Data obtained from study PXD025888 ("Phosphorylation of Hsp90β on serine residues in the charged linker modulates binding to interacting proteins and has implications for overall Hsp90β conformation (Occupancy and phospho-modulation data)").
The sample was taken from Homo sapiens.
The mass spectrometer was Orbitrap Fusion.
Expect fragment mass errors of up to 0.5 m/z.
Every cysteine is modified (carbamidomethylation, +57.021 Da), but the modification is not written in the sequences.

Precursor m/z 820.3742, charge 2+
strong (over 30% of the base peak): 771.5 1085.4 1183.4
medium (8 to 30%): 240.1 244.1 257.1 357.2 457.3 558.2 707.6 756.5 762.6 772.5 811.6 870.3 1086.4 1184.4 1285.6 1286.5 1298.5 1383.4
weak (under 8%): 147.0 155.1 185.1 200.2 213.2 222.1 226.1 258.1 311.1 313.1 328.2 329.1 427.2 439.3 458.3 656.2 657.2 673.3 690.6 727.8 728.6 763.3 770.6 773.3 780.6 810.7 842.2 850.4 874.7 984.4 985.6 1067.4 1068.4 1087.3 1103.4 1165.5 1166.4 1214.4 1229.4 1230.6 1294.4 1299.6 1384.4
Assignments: y_1 = 147.0, y_2-H2O = 226.1, b_2-NH3 = 240.1, y_2 = 244.1, b_2 = 257.1, b_3-NH3 = 311.1, y_3-H3PO4 = 313.1, b_3 = 328.2, y_4-H3PO4 = 427.2, b_4-H2O = 439.3, b_4 = 457.3, b_4 M+1 = 458.3, y_5-H3PO4 = 558.2, y_5 = 656.2, y_5 M+1 = 657.2, y_6-H3PO4 = 673.3, y_13-H3PO4++ = 707.6, y_13++ = 756.5, precursor-H3PO4++ = 771.5, precursor-H2O++ = 811.6, y_7 = 870.3, b_9 = 984.4, b_9 M+1 = 985.6, y_9-H2O = 1068.4, y_10-H3PO4 = 1085.4, y_9 = 1086.4, y_9 M+1 = 1087.3, y_10-H2O = 1165.5, y_10 = 1183.4, y_10 M+1 = 1184.4, y_11-H3PO4 = 1214.4, b_11 = 1229.4, b_11 M+1 = 1230.6, y_12-H3PO4 = 1285.6, y_12-H3PO4 M+1 = 1286.5, y_11-H2O = 1294.4, b_12-H3PO4 = 1298.5, b_12-H3PO4 M+1 = 1299.6, y_12 = 1383.4, y_12 M+1 = 1384.4
Shortlist:
- KKAEPSEVDMNS(ph)PK, secure, 99%
Precursor mass error: +0.9 ppm | Share of listed intensity explained: 79% | Cleavages seen: 10 of 13 | Protein's organism: Homo sapiens | Measured neutral mass: 1638.734 Da | Residues whose order the peaks leave open: S6-E7, V8-D9, M10-N11